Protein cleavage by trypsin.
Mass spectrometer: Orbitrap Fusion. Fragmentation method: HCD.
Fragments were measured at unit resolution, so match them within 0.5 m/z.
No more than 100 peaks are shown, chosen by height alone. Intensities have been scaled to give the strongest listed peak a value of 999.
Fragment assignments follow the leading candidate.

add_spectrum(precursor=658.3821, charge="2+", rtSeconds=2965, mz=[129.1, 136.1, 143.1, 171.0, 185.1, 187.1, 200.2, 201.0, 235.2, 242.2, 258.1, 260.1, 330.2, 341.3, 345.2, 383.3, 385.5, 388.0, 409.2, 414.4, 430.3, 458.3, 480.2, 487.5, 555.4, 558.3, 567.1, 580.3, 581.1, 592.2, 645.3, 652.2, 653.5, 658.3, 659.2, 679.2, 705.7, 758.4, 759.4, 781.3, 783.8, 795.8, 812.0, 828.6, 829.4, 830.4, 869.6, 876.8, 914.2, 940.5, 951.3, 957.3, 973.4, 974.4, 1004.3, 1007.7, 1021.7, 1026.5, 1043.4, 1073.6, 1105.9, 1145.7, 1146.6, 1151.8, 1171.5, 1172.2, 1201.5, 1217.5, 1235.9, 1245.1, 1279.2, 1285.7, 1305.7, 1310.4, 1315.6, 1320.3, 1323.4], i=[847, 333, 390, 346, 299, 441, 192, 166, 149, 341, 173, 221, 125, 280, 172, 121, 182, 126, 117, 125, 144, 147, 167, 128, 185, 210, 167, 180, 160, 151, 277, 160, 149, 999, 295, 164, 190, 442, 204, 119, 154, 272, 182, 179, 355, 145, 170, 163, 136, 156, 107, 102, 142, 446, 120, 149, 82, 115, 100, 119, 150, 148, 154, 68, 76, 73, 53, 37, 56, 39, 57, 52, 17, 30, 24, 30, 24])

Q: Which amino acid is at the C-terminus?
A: It is lysine (K).

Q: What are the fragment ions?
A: 260.1 is y2, 430.3 is y4, 645.3 is y7, 758.4 is y8, 829.4 is y9, 1145.7 is y12, 171.0 is b2, 258.1 is b3, 129.1 is y1-H2O, 242.2 is y2-H2O, 940.5 is y10-NH3, 143.1 is a2, 558.3 is y6 or b6, 759.4 is y8 isotope, 830.4 is y9 isotope

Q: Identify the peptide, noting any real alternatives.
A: AVSTQALSGAGLLK
ID confidence: very high, 99%

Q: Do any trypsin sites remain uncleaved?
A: There are none.

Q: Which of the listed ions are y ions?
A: y2, y4, y7, y8, y9 and y12.

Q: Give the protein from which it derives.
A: Sorting nexin-1 (snx1.S, A0A8J1MS48), residues 254 to 267 (shared; other genes: 1).